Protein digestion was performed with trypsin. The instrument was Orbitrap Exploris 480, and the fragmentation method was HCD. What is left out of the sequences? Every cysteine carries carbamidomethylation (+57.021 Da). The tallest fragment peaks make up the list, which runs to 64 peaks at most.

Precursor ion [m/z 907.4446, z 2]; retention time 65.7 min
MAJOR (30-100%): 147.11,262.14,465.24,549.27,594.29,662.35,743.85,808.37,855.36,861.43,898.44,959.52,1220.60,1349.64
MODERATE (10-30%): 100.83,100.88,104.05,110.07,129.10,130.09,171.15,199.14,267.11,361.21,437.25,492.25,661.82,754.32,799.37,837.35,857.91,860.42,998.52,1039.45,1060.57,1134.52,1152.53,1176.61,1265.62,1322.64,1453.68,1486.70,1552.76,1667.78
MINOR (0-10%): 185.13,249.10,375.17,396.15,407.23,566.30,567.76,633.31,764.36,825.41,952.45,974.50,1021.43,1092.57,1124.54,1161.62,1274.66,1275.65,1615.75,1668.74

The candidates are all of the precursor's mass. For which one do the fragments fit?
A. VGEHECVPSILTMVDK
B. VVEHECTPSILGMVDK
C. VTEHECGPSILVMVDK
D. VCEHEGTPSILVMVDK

Answer: B

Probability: 0.99
Identified fragments: immonium M = 104.05; immonium H = 110.07; y1-H2O = 129.10; y1-NH3 = 130.09; y1 = 147.11; a2 = 171.15; b2 = 199.14; internal EH-H2O = 249.10; y2 = 262.14; internal EH = 267.11; y3 = 361.21; internal EHE = 396.15; a4 = 437.25; b4 = 465.24; y4 = 492.25; y5 = 549.27; b10-H2O++ = 567.76; b5 = 594.29; b11++ = 633.31; b12++ = 661.82; y6 = 662.35; y13++ = 743.85; b6 = 754.32; y14-H2O++ = 799.37; y14++ = 808.37; b7-H2O = 837.35; b7 = 855.36; y15++ = 857.91; precursor-H2O++ = 898.44; y9 = 959.52; b9 = 1039.45; y10 = 1060.57; a10 = 1124.54; b10-H2O = 1134.52; b10 = 1152.53; y11 = 1220.60; b11 = 1265.62; b12 = 1322.64; y12 = 1349.64; b13 = 1453.68; y13 = 1486.70; b14 = 1552.76; y14 = 1615.75; b15 = 1667.78